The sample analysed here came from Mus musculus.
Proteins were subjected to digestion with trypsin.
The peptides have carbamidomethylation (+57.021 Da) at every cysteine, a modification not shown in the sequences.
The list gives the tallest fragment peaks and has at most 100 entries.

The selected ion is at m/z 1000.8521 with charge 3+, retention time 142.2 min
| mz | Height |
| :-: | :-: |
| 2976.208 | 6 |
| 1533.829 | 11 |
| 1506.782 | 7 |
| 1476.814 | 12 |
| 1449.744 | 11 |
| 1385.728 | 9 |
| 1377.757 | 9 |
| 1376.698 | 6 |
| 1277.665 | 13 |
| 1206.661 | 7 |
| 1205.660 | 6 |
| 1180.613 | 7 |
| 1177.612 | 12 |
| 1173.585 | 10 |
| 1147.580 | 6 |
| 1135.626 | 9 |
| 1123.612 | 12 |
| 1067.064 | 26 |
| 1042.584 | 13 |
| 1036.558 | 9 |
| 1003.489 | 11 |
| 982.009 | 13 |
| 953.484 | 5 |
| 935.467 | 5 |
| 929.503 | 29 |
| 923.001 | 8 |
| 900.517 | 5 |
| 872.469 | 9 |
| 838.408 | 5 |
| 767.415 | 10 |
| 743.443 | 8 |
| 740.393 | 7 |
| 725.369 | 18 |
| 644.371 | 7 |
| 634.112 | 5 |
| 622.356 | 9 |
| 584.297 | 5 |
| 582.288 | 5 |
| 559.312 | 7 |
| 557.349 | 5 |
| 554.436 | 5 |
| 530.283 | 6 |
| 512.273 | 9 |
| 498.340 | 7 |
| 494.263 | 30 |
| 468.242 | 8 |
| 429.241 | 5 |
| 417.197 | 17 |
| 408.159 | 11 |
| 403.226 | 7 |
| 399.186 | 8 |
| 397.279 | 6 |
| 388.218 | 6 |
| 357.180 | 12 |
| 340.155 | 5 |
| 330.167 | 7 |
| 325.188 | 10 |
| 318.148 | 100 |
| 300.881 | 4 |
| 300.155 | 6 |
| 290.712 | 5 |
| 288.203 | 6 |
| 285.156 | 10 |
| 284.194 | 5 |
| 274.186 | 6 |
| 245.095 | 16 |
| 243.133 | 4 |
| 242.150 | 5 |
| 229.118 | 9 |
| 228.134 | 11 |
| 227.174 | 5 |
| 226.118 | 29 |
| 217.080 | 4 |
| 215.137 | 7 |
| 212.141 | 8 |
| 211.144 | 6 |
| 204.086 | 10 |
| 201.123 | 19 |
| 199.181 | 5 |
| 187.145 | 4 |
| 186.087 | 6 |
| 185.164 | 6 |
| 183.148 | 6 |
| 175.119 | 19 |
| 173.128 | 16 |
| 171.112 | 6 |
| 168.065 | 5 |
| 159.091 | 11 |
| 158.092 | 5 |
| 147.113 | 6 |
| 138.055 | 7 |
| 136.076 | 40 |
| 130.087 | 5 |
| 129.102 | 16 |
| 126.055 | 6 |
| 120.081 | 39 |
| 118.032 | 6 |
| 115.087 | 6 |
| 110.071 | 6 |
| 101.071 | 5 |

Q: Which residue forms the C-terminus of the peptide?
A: It is arginine (R).

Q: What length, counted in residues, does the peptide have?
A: 27 residues.

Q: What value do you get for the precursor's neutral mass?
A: 2999.534 Da, which is the difference m/z − 1.00728 multiplied by 3.

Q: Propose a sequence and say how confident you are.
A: LLIGIFCGLCTGFVPM[Oxidation]YIGEVSPTALR (0.99)

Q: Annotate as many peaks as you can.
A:
120.081 imm(F)
136.076 imm(Y)
158.092 y1-17
175.119 y1
199.181 a2
227.174 b2
284.194 internal LIG
288.203 y2
300.155 internal IGE
397.279 b4
408.159 internal PM[Oxidation]Y
557.349 y5
644.371 y6
725.369 y13^2
743.443 y7
872.469 y8
929.503 y9
1042.584 y10
1147.580 b10
1205.660 y11
1206.661 y11 iso1
1449.744 y13
Another precursor seems to contribute: SITDIINIGIGGSDLGPLMVTEALKPYSK, charge 3, m/z 1001.54; its peaks: y1 147.113, b2 201.123, b4 417.197, y4 494.263, b5 530.283, y5 622.356, y9 1036.558, y10 1135.626, y13 1476.814, y14 1533.829